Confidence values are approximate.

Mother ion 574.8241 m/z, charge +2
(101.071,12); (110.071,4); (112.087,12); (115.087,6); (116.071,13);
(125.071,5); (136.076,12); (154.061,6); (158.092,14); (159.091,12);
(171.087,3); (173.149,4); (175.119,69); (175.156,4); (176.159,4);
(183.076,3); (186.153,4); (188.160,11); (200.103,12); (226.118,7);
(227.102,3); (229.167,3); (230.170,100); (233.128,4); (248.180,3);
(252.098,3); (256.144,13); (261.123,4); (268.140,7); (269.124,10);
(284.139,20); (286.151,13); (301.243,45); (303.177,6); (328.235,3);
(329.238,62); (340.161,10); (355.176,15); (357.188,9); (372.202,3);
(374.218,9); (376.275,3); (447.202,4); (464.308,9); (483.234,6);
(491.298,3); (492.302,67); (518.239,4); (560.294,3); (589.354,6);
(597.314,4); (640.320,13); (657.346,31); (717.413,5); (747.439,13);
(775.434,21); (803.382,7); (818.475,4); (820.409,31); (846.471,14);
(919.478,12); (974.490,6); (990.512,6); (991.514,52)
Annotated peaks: 175.12: y1 +R, 303.18: y2 +Q, 374.22: y3 +A, 560.29: y4 +W, 657.35: y5 +P, 820.41: y6 +Y, 329.24: b1 +(tmt)-V, 492.30: b2 +Y, 589.35: b3 +P, 775.43: b4 +W, 846.47: b5 +A, 158.09: y1-NH3, 286.15: y2-NH3, 357.19: y3-NH3, 640.32: y5-NH3, 803.38: y6-NH3, 301.24: a1, 464.31: a2, 747.44: a4, 818.48: a5, 200.10: AQ internal, 233.13: YP-CO internal, 256.14: PW-CO internal, 261.12: YP internal, 284.14: PW internal, 355.18: PWA internal, 447.20: YPW internal, 483.23: PWAQ internal, 518.24: YPWA internal, 101.07: Q immonium, 112.09: R-NH3 immonium, 136.08: Y immonium, 159.09: W immonium, 230.17: cleaved tag
Top candidate: (tmt)-VYPWAQR
Posterior probability: 0.99
Mods: a TMT 6/10/11-plex tag on the N-terminus
Elemental formula: C52[13C]4H82N13[15N]O12
Precursor error: -0.4 ppm
Bond coverage: 6 of 6
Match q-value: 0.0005
Protein match: Hemoglobin subunit epsilon 1 (HBE1, A0A669B8U4)
Protein positions: 95-101
Neutral mass: 1147.634 Da
Termini: one end was not made by the enzyme
Stretches of unproven order: none

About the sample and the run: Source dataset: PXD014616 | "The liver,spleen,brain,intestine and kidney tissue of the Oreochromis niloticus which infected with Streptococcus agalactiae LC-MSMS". Derived from Oreochromis niloticus niloticus. Tissue lysis in urea/SDS, reduction, alkylation, trypsin digestion, TMT labelling, pooling, high-pH reversed-phase fractionation, then nanoLC C18 with Q Exactive MS/MS (m/z 350-1300). Conditions of this sample: fraction: 10. Enzyme used for proteolysis: trypsin. Instrument: Q Exactive (fragmentation by HCD).